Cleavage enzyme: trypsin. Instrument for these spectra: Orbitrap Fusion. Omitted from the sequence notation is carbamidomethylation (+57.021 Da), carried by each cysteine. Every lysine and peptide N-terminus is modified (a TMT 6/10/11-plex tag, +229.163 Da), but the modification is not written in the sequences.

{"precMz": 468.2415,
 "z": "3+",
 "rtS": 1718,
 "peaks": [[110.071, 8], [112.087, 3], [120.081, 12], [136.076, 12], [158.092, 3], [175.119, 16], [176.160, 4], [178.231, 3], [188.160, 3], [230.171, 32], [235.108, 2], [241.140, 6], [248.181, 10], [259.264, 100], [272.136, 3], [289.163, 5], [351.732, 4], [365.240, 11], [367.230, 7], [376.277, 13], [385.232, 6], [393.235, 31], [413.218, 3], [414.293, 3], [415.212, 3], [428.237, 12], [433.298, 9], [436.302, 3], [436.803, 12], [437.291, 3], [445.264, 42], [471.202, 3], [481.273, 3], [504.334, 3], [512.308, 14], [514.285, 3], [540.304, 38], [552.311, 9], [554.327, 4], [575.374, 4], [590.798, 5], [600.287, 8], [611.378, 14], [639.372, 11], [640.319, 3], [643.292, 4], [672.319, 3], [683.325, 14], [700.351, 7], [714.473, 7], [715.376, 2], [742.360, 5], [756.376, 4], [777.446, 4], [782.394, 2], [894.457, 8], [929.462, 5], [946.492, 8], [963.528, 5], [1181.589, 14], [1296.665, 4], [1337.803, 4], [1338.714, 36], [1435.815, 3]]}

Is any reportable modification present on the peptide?
Yes. To report: oxidation on M4.

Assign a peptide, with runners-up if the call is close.
YFVM[+15.9949]GDNRR
Chance of being right: 95%

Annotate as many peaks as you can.
y1: 175.119
y3: 445.264
b1: 393.235
b2: 540.304
b3: 639.372
y1-NH3: 158.092
y3-NH3: 428.237
y4-NH3++: 272.136
y5-NH3: 600.287
y6-CH4SO: 700.351
y8-CH4SO: 946.492
b6-CH4SO: 894.457
a1: 365.240
a2: 512.308
a3: 611.378
immonium R-NH3: 112.087
immonium F: 120.081
immonium Y: 136.076
cleaved tag: 230.171

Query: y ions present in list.
y1 and y3.